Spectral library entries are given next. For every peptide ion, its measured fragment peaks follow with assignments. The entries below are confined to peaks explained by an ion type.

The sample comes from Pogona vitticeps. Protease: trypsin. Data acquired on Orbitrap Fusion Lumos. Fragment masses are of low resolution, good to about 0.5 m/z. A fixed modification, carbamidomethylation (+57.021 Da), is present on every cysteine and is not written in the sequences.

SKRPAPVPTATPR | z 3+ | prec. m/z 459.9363
199.18 32 b2-NH3+
319.27 375 b6++
321.70 379 y6++
368.92 270 b7++
372.27 43 b3+
417.31 43 b8++
426.23 27 y4-H2O+
444.31 174 y4+
469.35 27 b4+
540.39 176 b5+
545.32 322 y5+
624.34 201 y6-H2O+
642.38 999 y6+
736.46 516 b7+
741.47 37 y7+
P(correct): 99%

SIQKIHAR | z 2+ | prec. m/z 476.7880
173.13 472 a2+
175.21 59 y1+
201.17 120 b2+
229.15 88 y2-NH3+ or b4++
246.14 72 y2+
312.75 28 y5++
329.28 73 b3+
376.74 203 y6++
383.26 288 y3+
457.36 31 b4+
496.34 454 y4+
552.48 39 b5-H2O+
570.39 68 b5+
607.32 34 y5-NH3+
624.47 587 y5+
707.51 48 b6+
735.47 146 y6-NH3+
752.49 999 y6+
778.52 29 b7+
P(correct): 99%